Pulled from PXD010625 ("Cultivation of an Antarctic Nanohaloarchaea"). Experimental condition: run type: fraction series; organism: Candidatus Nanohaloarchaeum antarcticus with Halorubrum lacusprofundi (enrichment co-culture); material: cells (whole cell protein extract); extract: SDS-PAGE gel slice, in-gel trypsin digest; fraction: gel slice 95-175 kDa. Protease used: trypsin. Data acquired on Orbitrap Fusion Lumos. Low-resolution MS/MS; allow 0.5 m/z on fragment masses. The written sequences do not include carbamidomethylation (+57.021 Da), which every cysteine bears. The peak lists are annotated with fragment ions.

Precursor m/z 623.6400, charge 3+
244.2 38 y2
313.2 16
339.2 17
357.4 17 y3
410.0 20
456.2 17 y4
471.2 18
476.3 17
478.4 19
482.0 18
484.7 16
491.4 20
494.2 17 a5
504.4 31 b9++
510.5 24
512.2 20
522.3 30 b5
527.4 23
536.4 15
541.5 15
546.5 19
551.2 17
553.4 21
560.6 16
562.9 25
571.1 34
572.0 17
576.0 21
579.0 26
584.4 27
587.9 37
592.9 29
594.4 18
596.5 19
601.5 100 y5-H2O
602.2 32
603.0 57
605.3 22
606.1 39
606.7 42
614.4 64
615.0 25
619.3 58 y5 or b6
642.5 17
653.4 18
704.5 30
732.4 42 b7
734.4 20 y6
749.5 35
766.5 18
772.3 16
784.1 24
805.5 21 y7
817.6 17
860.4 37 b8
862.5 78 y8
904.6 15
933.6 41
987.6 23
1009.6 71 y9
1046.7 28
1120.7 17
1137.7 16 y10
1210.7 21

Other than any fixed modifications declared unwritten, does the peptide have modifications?
No modifications to list.

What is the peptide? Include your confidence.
{"AYGDDPLQFGADYVIPK": "99%"}

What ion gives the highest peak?
The ion observed at m/z 601.5 is y5-H2O. It represents the last 5 residues (YVIPK), charge 1+ after loss of water.

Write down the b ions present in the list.
b5, b7, b8 and b9.

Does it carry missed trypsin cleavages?
Zero missed sites.

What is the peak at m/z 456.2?
That peak, m/z 456.2, is y4: the last 4 residues (VIPK), charge 1+.